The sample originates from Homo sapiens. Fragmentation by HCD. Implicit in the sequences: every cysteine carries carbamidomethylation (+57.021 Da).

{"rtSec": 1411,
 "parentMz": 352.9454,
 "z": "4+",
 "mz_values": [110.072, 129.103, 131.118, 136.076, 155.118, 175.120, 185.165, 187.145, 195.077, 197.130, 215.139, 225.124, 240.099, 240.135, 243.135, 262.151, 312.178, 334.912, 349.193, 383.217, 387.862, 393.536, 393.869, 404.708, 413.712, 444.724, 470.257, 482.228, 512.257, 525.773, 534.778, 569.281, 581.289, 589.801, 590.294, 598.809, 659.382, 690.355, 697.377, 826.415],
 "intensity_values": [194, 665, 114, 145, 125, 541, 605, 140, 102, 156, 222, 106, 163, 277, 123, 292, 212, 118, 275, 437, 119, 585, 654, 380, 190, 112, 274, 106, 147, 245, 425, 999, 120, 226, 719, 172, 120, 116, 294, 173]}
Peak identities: Imm-H 110.07; y1 175.12; a2 185.17; EL-CO internal 215.14; EL-H2O internal 225.12; EL internal 243.14; y2 312.18; y6++ 349.19; y3 383.22; y7-H2O++ 404.71; y7++ 413.71; b4 470.26; y4 512.26; y9-H2O++ 525.77; y9++ 534.78; y5 569.28; y10-H2O++ 589.80; y10-NH3++ 590.29; y10++ 598.81; y6 697.38; y7 826.42
Matches:
1. VIQELEKGEAHR [99%]
PTMs: none
Precursor error: +3.9 ppm
Matched intensity: 62%
Species: Homo sapiens
Precursor neutral mass: 1407.752 Da
Stretches of unproven order: V1-I2